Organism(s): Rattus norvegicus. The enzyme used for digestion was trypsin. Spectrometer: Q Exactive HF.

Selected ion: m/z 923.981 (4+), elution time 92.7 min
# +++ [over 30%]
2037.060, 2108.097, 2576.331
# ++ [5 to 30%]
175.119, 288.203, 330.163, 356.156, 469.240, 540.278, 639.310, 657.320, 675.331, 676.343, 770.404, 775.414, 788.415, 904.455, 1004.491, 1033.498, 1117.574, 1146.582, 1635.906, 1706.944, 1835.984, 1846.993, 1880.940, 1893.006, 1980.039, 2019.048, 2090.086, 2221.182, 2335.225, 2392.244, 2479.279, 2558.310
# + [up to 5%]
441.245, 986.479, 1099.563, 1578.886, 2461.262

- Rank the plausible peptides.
  1. SGVSTATAITDIPSGNLAGSGEAGK(+304.21)LEEVMQELR (0.99)

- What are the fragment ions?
  y1 = 175.119; y2 = 288.203; y5-NH3++ = 330.163; internal-PSGN = 356.156; internal-PSGNL = 469.240; internal-PSGNLA = 540.278; b8-H2O = 657.320; b8 = 675.331; y5 = 676.343; b9-H2O = 770.404; y6 = 775.414; b9 = 788.415; y7 = 904.455; b11-H2O = 986.479; b11 = 1004.491; y8 = 1033.498; b12-H2O = 1099.563; b12 = 1117.574; y9 = 1146.582; y10 = 1578.886; y11 = 1635.906; y12 = 1706.944; y13 = 1835.984; y14 = 1893.006; y15 = 1980.039; y16-H2O = 2019.048; y16 = 2037.060; y17-H2O = 2090.086; y17 = 2108.097; y18 = 2221.182; y19 = 2335.225; y20 = 2392.244; y21-H2O = 2461.262; y21 = 2479.279; y22-H2O = 2558.310; y22 = 2576.331